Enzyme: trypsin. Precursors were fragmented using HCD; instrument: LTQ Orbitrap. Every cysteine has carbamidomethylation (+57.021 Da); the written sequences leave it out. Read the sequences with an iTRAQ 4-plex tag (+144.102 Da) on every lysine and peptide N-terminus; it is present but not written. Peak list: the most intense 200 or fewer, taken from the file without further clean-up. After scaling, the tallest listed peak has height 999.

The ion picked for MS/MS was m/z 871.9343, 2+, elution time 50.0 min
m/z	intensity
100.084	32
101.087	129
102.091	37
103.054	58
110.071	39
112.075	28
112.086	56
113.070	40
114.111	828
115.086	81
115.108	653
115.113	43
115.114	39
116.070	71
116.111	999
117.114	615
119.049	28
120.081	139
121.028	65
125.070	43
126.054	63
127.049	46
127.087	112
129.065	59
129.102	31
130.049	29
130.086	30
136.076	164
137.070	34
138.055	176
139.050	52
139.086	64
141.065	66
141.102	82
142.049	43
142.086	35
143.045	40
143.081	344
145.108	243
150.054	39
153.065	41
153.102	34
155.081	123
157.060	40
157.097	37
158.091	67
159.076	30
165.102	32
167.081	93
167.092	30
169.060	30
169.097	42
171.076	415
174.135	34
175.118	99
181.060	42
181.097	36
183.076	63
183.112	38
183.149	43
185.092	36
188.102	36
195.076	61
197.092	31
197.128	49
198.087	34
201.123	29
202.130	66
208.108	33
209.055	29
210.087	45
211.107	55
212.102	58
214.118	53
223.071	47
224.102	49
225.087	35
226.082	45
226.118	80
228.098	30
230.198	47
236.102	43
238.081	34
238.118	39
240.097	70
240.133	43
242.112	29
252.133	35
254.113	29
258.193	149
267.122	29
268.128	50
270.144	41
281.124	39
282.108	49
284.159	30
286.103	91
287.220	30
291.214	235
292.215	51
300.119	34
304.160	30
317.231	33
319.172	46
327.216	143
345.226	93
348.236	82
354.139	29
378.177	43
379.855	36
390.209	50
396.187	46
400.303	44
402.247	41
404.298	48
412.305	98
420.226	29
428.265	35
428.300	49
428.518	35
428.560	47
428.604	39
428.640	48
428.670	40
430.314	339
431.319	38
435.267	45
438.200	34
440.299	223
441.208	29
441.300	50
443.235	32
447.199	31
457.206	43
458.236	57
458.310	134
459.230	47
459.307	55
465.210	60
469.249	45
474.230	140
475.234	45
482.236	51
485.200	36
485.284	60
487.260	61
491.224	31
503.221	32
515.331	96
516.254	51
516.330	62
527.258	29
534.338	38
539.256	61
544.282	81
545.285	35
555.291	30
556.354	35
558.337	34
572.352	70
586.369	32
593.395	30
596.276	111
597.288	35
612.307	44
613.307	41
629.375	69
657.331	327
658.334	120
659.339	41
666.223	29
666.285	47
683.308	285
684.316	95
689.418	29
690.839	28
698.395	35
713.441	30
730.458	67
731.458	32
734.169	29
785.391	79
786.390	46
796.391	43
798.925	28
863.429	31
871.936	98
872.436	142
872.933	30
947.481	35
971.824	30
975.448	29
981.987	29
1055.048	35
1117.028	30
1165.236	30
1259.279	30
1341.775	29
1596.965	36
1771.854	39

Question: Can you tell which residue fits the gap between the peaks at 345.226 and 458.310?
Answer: The step is 113.084; leucine or isoleucine (L/I) has residue mass 113.084 and matches it.

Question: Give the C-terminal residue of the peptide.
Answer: Arginine [R].

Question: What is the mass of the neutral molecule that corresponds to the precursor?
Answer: From (m/z − 1.00728) × 2 we get 1741.854 Da.

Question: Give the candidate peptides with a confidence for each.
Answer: ISIGGGSCAISGGYGSR
Reliability: secure

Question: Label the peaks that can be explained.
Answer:
Imm-R-NH3 112.086
reporter 114.111
reporter 115.108
reporter 115.113
reporter 115.114
reporter 116.111
reporter 117.114
Imm-Y 136.076
intact tag 145.108
y1-NH3+ 158.091
y1+ 175.118
a1+ 230.198
b1+ 258.193
a2+ 317.231
y3+ 319.172
b2-H2O+ 327.216
b2+ 345.226
a3+ 430.314
a3+ iso1 431.319
b3-H2O+ 440.299
b3-H2O+ iso1 441.300
b3+ 458.310
y4-NH3+ 465.210
y4+ 482.236
b4+ 515.331
b4+ iso1 516.330
y5+ 539.256
b5+ 572.352
y6+ 596.276
b6+ 629.375
y7-NH3+ 666.285
y7+ 683.308
y7+ iso1 684.316
b7-H2O+ 698.395
y8+ 796.391
p-NH3++ 863.429
p++ 871.936
p++ iso1 872.436
p++ iso2 872.933
b9+ 947.481

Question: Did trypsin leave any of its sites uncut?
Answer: No site was missed.

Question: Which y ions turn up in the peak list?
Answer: y1, y3, y4, y5, y6, y7 and y8.